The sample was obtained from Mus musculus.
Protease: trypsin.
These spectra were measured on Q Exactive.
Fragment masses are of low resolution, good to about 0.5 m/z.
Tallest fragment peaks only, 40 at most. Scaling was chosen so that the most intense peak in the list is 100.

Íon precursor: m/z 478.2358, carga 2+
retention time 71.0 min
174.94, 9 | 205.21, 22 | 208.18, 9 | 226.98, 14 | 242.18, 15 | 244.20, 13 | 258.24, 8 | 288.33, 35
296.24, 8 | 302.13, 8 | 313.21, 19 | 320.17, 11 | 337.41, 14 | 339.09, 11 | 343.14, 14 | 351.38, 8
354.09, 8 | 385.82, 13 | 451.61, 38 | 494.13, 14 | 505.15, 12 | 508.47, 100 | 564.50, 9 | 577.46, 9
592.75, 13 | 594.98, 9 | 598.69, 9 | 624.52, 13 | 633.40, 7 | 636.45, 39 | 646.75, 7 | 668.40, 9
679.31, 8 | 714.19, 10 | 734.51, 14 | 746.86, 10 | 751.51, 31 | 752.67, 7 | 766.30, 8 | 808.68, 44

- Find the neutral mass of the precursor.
  M = (m/z − 1.00728) × 2 = 954.457 Da.

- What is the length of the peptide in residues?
  Residues: 8.

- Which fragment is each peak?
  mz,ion
288.33,y2
508.47,y4
636.45,y5
751.51,y6
808.68,y7
205.21,b2
320.17,b3
668.40,b6
734.51,y6-17
302.13,b3-18
752.67,y6 13C

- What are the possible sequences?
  {"FGDQGYIR": "99%"}

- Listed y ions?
  y2, y4, y5, y6 and y7.

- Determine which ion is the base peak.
  It is y4 at m/z 508.47: the last 4 residues (GYIR), charge 1+.

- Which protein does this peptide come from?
  Cathepsin S (Ctss, O70370), residues 313 to 320.

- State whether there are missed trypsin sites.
  The peptide contains none.